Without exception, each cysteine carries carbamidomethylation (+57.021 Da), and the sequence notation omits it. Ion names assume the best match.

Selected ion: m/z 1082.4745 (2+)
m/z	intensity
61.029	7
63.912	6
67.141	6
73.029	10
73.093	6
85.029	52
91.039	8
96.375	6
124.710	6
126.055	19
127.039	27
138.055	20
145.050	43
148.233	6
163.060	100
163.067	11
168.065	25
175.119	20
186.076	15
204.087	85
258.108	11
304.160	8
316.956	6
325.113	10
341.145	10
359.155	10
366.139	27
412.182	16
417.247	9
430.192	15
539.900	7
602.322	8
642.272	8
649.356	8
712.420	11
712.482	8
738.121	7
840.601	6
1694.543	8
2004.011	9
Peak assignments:
ion	m/z
y1	175.12
y2	304.16
b4-H2O	341.15
b4	359.16
b5-H2O	412.18
y3	417.25
b5	430.19
y5	602.32
b7	642.27
Interpretation: TAGEAPDFHSTDM[+15.9949]WNAIER (confidence 0.90)
Elemental formula: C92H134N26O33S
Monoisotopic mass: 2162.9327 Da
Precursor mass error: +0.8 ppm
Share of listed intensity explained: 15%
Cleavages seen: 7 of 18
Precursor neutral mass: 2162.934 Da
Order not shown by the fragments: T1-E4, P6-D7, F8-W14, N15-A16

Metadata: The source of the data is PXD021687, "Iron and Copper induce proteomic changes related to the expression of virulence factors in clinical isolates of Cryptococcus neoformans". This sample is of Cryptococcus neoformans VNI origin. The study asks how combined iron and copper exposure changes the cytoplasmic proteome of two clinical isolates of Cryptococcus neoformans var. grubii VNI with high and low pathogenicity. Each isolate was grown in minimal medium with or without 50 µM iron plus 500 µM copper, in four biological replicates, and the conditions were compared by label-free quantitative proteomics. Sample details: strain: clinical isolate 2807 (VNI); material: cytoplasmic protein extract of yeast cells; medium: minimal medium. The proteins were cleaved with trypsin. Measured on Q Exactive HF.